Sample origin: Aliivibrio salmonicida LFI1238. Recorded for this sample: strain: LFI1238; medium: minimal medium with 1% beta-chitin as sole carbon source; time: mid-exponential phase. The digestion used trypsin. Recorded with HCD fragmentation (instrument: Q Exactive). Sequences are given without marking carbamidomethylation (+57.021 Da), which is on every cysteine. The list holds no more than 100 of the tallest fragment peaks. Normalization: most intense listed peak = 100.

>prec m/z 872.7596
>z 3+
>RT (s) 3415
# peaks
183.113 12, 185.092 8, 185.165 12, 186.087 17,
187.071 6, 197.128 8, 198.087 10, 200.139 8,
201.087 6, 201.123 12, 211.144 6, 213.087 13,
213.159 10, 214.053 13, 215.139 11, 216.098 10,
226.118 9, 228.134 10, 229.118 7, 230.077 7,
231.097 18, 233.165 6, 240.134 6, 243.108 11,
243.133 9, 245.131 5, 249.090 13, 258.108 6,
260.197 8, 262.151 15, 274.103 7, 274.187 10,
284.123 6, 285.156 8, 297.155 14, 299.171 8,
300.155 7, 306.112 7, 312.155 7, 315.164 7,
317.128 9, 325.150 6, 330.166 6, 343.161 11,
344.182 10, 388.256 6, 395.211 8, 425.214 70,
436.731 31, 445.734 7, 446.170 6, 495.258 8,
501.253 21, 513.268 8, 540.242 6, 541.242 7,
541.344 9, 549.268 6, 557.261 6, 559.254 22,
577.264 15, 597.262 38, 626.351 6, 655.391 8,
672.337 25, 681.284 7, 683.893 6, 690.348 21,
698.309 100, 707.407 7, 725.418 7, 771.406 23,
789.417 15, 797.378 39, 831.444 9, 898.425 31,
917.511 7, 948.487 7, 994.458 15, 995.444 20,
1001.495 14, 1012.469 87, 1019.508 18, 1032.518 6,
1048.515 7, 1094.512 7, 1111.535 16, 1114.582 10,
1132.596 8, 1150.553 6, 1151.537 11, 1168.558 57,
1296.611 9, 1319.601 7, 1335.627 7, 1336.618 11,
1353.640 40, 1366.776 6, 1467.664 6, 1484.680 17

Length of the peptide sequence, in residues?
Residues: 25.

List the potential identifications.
TM[Oxidation]GTGLLVTELMGQGVNTVTGDYSR
Confidence: 99%

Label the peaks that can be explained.
698.309: y6 | 1012.469: y9 | 425.214: y3 | 1168.558: y11 | 1353.640: y13 | 797.378: y7 | 597.262: y5 | 898.425: y8 | 672.337: b7-18 | 771.406: b8-18 | 559.254: b6-18 | 690.348: b7 | 995.444: y9-17 | 231.097: internal-TE | 1019.508: b10 | 1484.680: y14 | 186.087: internal-GQ | 1111.535: y10 | 262.151: y2 | 789.417: b8 | 994.458: y9-18 | 577.264: b6 | 1001.495: b10-18 | 297.155: internal-VNT-18 | 213.087: internal-TE-18 | 249.090: b2 | 201.123: internal-VT | 183.113: internal-VT-18 | 185.165: internal-LV-28 | 215.139: internal-EL-28 | 343.161: b4-64 | 1336.618: y13-17 | 243.108: internal-GQG | 1151.537: y11-17 | 216.098: internal-NT | 213.159: internal-LV | 1114.582: b11-18 | 344.182: internal-TEL | 198.087: internal-NT-18 | 317.128: internal-MGQ | 243.133: internal-EL | 1296.611: y12 | 513.268: b6-64 | 285.156: internal-QGV | 185.092: b2-64 | 1132.596: b11 | 312.155: internal-VTE-18 | 1335.627: y13-18 | 274.103: internal-TGD | 315.164: internal-VNT | 681.284: y6-17 | 1094.512: y10-17 | 306.112: b3 | 725.418: b8-64 | 1150.553: y11-18 | 549.268: a6 | 626.351: b7-64 | 540.242: y4 | 446.170: b5-18 | 1467.664: y14-17 | 330.166: internal-VTE | 245.131: internal-LM